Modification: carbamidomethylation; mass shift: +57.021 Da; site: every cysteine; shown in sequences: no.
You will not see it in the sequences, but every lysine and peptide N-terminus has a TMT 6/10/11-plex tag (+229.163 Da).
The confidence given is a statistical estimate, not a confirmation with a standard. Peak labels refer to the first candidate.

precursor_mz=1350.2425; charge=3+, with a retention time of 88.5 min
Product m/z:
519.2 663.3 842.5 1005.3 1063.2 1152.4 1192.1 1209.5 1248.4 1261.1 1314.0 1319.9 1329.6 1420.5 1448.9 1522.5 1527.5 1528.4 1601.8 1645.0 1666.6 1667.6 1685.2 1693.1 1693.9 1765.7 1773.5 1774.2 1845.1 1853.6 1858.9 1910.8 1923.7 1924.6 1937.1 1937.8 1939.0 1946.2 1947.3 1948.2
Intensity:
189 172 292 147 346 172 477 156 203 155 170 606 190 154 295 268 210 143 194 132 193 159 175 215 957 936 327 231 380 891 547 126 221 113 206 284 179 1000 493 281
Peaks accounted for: 519.2 y5, 1063.2 y20++, 1192.1 y22++ +PC, 1248.4 y23++ +L, 1420.5 y26++ +PSC, 1448.9 y27++ +G, 1522.5 y28++ +F, 1601.8 y30++ +GT, 1645.0 y31++ +S, 1693.9 y32++ +P, 1773.5 y33++ +C, 1853.6 y34++ +C, 663.3 b3 +LCC, 1005.3 b7, 1152.4 b8 +F, 1209.5 b9 +G, 1923.7 b15, 1261.1 b21++, 1765.7 b30++, 1858.9 b32++ +GE, 1937.8 b34++ +GT, 1666.6 b13 or y15-H2O, 1685.2 y32-NH3++ or y32-H2O++, 1924.6 b15 iso1
Putative peptide: LCCPSGTFGPSCLPCPGGTERPCGGYGQ[Deamidated]CEGEGTR
Estimated confidence: 75%
Measured neutral mass: 4047.706 Da

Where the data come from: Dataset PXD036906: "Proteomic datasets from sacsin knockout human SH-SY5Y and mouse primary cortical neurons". Organism: Mus musculus. For digestion, trypsin was used. Fragmentation: CID. Fragment tolerance: 0.5 m/z.